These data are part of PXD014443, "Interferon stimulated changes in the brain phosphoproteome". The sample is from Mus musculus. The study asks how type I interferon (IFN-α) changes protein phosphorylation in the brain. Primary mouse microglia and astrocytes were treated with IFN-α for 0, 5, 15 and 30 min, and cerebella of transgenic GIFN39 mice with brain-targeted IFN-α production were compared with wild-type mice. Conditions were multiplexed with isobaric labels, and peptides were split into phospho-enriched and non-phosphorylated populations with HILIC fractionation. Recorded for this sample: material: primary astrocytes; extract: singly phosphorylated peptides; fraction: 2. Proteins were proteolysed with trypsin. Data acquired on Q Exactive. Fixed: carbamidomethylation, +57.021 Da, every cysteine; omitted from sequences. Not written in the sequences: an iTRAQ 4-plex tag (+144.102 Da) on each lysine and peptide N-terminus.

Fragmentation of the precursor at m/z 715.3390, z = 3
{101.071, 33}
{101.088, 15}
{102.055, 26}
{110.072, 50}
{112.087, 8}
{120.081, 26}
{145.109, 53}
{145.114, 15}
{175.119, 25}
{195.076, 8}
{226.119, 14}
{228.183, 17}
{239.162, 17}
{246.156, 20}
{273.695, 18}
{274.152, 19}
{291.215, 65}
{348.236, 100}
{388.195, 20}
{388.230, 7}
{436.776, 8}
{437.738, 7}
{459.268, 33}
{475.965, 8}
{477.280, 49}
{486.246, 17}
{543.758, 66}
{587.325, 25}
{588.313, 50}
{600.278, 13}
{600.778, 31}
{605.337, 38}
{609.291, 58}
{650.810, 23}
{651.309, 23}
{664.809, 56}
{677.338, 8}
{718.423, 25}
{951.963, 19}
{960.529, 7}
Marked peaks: immonium Q = 101.07, immonium E = 102.06, immonium R-NH3 = 112.09, immonium F = 120.08, intact tag = 145.11, a1 = 246.16, b1 = 274.15, y1 = 291.22, y2 = 348.24, b2 = 388.20, y3-H2O = 459.27, y3 = 477.28, b7-H3PO4^2 = 486.25, b8-H3PO4^2 = 543.76, y4-H2O = 587.33, y4-NH3 = 588.31, b9-H3PO4^2 = 600.78, y4 = 605.34, b10-H3PO4^2 = 664.81, y5 = 718.42, y7 = 960.53
Best match: ENPRNFS(ph)DNQLQEGK
Chance of being right: 99%
Chemical formula: C81[13C]6H139N26[15N]2O33P
Matched intensity: 69%
Bonds covered: 8 of 14
From protein: Transgelin-2 (Tagln2, Q9WVA4)
Position in protein: 157-171
Measured neutral mass: 2142.995 Da